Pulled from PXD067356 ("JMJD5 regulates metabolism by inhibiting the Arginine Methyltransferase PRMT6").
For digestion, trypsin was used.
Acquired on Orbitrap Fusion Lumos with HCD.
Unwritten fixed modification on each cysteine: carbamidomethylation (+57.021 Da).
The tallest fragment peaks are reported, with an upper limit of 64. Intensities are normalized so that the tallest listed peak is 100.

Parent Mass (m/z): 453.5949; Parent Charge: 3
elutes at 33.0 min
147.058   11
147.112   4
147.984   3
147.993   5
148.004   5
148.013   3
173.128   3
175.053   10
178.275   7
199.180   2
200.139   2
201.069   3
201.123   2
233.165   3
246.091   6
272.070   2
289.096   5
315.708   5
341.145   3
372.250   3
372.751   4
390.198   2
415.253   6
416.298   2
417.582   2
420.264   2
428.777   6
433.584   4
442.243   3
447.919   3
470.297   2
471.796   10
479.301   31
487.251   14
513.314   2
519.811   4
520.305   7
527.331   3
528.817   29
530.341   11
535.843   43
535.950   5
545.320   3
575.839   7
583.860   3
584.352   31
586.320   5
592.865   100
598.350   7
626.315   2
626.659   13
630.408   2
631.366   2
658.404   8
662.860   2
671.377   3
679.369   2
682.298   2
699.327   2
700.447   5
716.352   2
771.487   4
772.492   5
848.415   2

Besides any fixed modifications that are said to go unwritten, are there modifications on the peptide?
Yes, as follows: carbamylation on the N-terminus.

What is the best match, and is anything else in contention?
#1 [Carbamyl]-MNLTRGINLRK, high, 90%

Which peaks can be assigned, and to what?
147.11 = y1, 416.30 = y3, 530.34 = y4, 700.45 = y6, 428.78 = y7++, 479.30 = y8++, 535.84 = y9++, 592.87 = y10++, 175.05 = b1, 289.10 = b2, 716.35 = b6, 200.14 = y3-NH3++, 513.31 = y4-NH3, 420.26 = y7-NH3++, 470.30 = y8-H2O++, 527.33 = y9-NH3++, 583.86 = y10-H2O++, 584.35 = y10-NH3++, 272.07 = b2-NH3, 699.33 = b6-NH3, 147.06 = a1, 447.92 = precursor-NH3+++